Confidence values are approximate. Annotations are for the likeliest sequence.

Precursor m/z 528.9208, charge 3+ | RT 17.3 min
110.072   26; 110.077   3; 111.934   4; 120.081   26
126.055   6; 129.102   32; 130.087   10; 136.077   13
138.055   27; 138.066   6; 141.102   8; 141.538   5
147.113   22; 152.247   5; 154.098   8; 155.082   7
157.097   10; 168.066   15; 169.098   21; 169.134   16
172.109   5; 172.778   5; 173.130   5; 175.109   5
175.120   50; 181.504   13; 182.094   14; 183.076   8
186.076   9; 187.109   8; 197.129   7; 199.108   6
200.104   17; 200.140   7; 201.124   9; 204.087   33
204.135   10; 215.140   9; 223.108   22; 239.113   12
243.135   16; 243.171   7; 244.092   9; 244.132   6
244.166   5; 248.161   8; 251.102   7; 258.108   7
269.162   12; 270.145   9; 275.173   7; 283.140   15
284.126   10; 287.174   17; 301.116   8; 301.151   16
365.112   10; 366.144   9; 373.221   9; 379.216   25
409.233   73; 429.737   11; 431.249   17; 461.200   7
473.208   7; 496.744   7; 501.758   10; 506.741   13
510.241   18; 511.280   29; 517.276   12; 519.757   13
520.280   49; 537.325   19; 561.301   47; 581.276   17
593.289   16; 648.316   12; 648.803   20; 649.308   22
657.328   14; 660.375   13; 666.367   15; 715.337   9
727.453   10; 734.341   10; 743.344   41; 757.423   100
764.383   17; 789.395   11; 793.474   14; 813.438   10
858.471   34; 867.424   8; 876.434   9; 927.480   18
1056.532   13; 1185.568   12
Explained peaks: 175.12 [y1 +R] | 409.23 [y3 +PH] | 537.33 [y4 +K] | 269.16 [y4(2+)] | 666.37 [y5 +E] | 813.44 [y6 +F] | 927.48 [y7 +N] | 1056.53 [y8 +E] | 1185.57 [y9 +E] | 593.29 [y9(2+)] | 743.34 [y12(2+) +GDQ] | 157.10 [b2 +VG] | 519.76 [y8-H2O(2+)] | 648.32 [y10-H2O(2+)] | 648.80 [y10-NH3(2+)] | 734.34 [y12-H2O(2+)] | 129.10 [a2] | 244.13 [a3] | 301.12 [GDQ internal] | 110.07 [imm H] | 120.08 [imm F] | 649.31 [y10-NH3(2+) iso1]
Sequence: VGDQEENFEKPHR (confidence 0.99)
Mods: none; Monoisotopic mass: 1583.7328 Da; Mass error: +4.9 ppm; Matched intensity: 31%; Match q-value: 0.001; Species: Drosophila melanogaster

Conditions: Source species: Drosophila melanogaster. Sample details: strain: Schneider 2 (S2) cells; material: cultured cells; medium: Sf-900II serum-free medium. Proteolysis: trypsin.